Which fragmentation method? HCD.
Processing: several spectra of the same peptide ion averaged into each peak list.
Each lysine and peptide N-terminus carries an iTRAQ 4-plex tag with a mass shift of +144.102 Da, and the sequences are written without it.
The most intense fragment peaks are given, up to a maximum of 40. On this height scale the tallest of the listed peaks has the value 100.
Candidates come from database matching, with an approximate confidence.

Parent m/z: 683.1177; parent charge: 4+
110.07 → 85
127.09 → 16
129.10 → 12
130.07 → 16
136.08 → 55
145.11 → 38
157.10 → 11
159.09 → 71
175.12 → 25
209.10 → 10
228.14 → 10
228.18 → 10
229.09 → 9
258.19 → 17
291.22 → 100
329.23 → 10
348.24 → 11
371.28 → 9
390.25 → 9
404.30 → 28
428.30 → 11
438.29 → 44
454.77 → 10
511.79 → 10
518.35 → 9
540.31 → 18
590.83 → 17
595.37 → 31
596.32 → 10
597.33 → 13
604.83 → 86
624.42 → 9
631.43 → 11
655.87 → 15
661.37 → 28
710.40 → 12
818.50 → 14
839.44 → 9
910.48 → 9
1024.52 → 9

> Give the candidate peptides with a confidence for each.
  LILSAHENGEIVVWNAEDGHLIR [99%]

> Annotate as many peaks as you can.
b10²⁺ = 604.83; Imm-H = 110.07; Imm-W = 159.09; intact tag = 145.11; y5 = 595.37; b11²⁺ = 661.37; y1 = 175.12; b9²⁺ = 540.31; b1 = 258.19; y6 = 710.40; b7²⁺ = 454.77; internal AH = 209.10; b10-NH3²⁺ = 596.32; b8²⁺ = 511.79; y9 = 1024.52; y7 = 839.44; y8 = 910.48; b2 = 371.28; b5-H2O = 624.42; b6²⁺ = 390.25